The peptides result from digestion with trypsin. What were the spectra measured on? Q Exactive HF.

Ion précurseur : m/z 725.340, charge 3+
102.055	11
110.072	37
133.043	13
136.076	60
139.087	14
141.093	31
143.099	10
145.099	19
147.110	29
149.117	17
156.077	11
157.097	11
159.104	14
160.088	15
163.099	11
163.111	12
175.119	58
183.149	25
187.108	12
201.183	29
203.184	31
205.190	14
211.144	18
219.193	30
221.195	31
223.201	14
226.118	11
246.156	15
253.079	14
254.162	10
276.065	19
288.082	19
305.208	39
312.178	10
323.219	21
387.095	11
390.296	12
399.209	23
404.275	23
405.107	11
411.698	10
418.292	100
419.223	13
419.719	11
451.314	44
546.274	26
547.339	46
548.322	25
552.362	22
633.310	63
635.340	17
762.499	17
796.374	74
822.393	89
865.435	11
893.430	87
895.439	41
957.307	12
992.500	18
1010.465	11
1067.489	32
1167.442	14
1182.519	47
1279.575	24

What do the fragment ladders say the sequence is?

Precursor: m/z 725.340; charge: 3+; neutral mass: 2172.998 Da.

y ladder as read from the C-terminus, with water plus a proton (19.018) as the base:
y1 175.119: +156.101 = R
y2 312.178: +137.059 = H
y3 399.209: +87.031 = S
y4 546.274: +147.065 = F
y5 633.310: +87.036 = S
y6 796.374: +163.064 = Y
y7 895.439: +99.065 = V
y8 1010.465: +115.026 = D
y9 1067.489: +57.024 = G
y10 1182.519: +115.030 = D
Subtract the last y ion from the whole peptide (MH+): 991.49 = a gap, left open

b-ion ladder, read starting at the N-terminus, from a single proton (1.007):
b1 418.292: +417.285 = L/I with the terminal +304.21
b2 547.339: +129.047 = E
b4 822.393: +275.054 = a gap that could be C(+57.02) + D
b5 893.430: +71.037 = A
b6 992.500: +99.070 = V
b(n) 1279.575: +287.075 = a gap, left open

The steps fix (itraq8)-LE<gap 275.054>AVDGDVYSFSHR, where a mass stands for residues that they leave open. L stands for leucine or isoleucine, which have the same mass.

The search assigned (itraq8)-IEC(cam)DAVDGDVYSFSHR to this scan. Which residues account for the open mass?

C(cam)D accounts for the 275.054 gap (calc. 275.058).
Total: 2173.005 Da calculated, 2172.998 Da from the precursor.

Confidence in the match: secure
Assigned peaks: 102.055 immonium E | 110.072 immonium H | 133.043 immonium C(cam) | 136.076 immonium Y | 175.119 y1 | 276.065 C(cam)D internal | 288.082 DGD internal | 312.178 y2 | 387.095 EC(cam)D-H2O internal | 390.296 a1 | 399.209 y3 | 405.107 EC(cam)D internal | 418.292 b1 | 546.274 y4 | 547.339 b2 | 633.310 y5 | 796.374 y6 | 822.393 b4 | 865.435 a5 | 893.430 b5 | 895.439 y7 | 992.500 b6 | 1010.465 y8 | 1067.489 y9 | 1182.519 y10 | 1279.575 b9